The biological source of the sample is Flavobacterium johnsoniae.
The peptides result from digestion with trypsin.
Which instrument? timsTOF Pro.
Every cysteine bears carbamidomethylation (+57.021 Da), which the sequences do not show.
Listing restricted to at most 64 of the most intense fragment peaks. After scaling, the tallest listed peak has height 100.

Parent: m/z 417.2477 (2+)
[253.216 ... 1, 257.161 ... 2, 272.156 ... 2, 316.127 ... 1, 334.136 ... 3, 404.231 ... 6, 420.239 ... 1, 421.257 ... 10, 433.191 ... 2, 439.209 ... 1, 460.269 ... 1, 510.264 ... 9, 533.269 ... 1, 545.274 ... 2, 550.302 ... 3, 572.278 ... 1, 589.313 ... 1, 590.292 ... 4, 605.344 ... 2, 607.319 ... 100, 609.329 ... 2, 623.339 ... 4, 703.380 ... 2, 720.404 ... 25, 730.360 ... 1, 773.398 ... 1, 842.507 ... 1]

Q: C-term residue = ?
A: Arginine, i.e. R.

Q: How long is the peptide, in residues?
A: Residues: 7.

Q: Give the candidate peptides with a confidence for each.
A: LIGEFVR, probability 99%

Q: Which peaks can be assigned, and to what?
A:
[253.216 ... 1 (n/a), 257.161 ... 2 (y_2-NH3), 272.156 ... 2 (n/a), 316.127 ... 1 (n/a), 334.136 ... 3 (n/a), 404.231 ... 6 (y_3-NH3), 420.239 ... 1 (n/a), 421.257 ... 10 (y_3), 433.191 ... 2 (n/a), 439.209 ... 1 (n/a), 460.269 ... 1 (n/a), 510.264 ... 9 (n/a), 533.269 ... 1 (y_4-NH3), 545.274 ... 2 (n/a), 550.302 ... 3 (y_4), 572.278 ... 1 (n/a), 589.313 ... 1 (y_5-H2O), 590.292 ... 4 (y_5-NH3), 605.344 ... 2 (n/a), 607.319 ... 100 (y_5), 609.329 ... 2 (n/a), 623.339 ... 4 (n/a), 703.380 ... 2 (y_6-NH3), 720.404 ... 25 (y_6), 730.360 ... 1 (n/a), 773.398 ... 1 (n/a), 842.507 ... 1 (n/a)]